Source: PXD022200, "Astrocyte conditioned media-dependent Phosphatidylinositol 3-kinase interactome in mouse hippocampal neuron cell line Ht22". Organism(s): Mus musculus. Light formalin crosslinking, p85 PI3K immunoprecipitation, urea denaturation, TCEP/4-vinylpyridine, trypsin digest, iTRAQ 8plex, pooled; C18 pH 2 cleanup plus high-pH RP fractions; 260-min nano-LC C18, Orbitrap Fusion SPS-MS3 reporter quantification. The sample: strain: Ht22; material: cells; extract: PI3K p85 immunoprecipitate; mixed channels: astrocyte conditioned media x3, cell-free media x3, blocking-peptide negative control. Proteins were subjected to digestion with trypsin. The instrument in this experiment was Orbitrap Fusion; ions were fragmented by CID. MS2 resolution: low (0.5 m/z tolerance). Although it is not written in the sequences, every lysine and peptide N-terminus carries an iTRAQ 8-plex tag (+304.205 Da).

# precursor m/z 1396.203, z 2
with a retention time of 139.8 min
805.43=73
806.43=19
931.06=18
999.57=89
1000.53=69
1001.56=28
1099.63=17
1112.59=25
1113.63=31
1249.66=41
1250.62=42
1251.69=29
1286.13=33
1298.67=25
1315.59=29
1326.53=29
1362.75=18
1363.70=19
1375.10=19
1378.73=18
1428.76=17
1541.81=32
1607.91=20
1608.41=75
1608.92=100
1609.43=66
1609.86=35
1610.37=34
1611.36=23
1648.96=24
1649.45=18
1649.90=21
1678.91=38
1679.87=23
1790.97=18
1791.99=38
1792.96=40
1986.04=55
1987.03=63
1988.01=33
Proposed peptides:
1. EQQN(deam)AFYEILHLPNLNEEQR selected as M+1 0.65
2. EQQN(deam)AFYEILHLPNLN(deam)EEQR 0.05
3. EQQN(deam)AFYEILHLPNLNEEQ(deam)R 0.05
4. EQQN(deam)AFYEILHLPN(deam)LNEEQR 0.05
5. something else 0.20
Source protein: Immunoglobulin G-binding protein A (spa, P38507)
Position in protein: 219-238
Protein's organism: Staphylococcus aureus
Measured neutral mass: 2790.391 Da (M+1 peak)
Annotated peaks (top candidate): 999.57 y8, 805.43 b4, 1000.53 y8 13C, 1987.03 y16 13C, 1986.04 y16, 1249.66 y10, 1792.96 b12 13C, 1791.99 b12, 1678.91 b11, 1541.81 b10, 1315.59 b8, 1298.67 b8-NH3, 1112.59 y9, 1679.87 b11 13C, 806.43 b4 13C, 1362.75 y11, 1428.76 b9